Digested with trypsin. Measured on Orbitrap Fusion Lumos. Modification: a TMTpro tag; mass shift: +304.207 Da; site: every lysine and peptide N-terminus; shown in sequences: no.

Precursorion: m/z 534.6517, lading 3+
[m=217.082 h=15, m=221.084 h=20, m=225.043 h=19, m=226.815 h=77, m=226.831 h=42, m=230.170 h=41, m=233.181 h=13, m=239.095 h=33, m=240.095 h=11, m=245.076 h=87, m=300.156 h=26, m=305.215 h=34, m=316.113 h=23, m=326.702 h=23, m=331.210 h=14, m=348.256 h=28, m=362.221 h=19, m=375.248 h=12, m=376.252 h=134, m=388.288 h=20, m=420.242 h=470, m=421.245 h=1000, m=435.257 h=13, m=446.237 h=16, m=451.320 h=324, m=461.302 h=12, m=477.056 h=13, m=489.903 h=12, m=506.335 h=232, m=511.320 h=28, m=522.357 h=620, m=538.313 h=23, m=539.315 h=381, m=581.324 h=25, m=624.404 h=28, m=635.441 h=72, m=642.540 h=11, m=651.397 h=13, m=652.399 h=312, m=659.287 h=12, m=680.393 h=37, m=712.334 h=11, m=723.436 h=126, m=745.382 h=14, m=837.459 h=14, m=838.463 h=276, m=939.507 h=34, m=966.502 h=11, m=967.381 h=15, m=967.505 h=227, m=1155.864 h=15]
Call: AYLADEIAK
Chance of being right: 99%
Runners-up: none
PTMs: only the fixed ones | Calculated mass: 1600.9322 Da | Error: +0.7 ppm | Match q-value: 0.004 | Observed mass: 1600.933 Da | Cleavage: one end was not made by the enzyme
Ion assignments:
[m=217.082 h=15 (internal DE-28), m=221.084 h=20 (none), m=225.043 h=19 (none), m=226.815 h=77 (none), m=226.831 h=42 (none), m=230.170 h=41 (none), m=233.181 h=13 (none), m=239.095 h=33 (none), m=240.095 h=11 (none), m=245.076 h=87 (internal DE), m=300.156 h=26 (internal LAD), m=305.215 h=34 (whole tag), m=316.113 h=23 (internal ADE), m=326.702 h=23 (none), m=331.210 h=14 (none), m=348.256 h=28 (a1), m=362.221 h=19 (none), m=375.248 h=12 (none), m=376.252 h=134 (b1), m=388.288 h=20 (none), m=420.242 h=470 (none), m=421.245 h=1000 (none), m=435.257 h=13 (none), m=446.237 h=16 (none), m=451.320 h=324 (y1), m=461.302 h=12 (none), m=477.056 h=13 (none), m=489.903 h=12 (none), m=506.335 h=232 (none), m=511.320 h=28 (a2), m=522.357 h=620 (y2), m=538.313 h=23 (none), m=539.315 h=381 (b2), m=581.324 h=25 (none), m=624.404 h=28 (a3), m=635.441 h=72 (y3), m=642.540 h=11 (none), m=651.397 h=13 (none), m=652.399 h=312 (b3), m=659.287 h=12 (none), m=680.393 h=37 (none), m=712.334 h=11 (none), m=723.436 h=126 (b4), m=745.382 h=14 (none), m=837.459 h=14 (none), m=838.463 h=276 (b5), m=939.507 h=34 (a6), m=966.502 h=11 (none), m=967.381 h=15 (none), m=967.505 h=227 (b6), m=1155.864 h=15 (none)]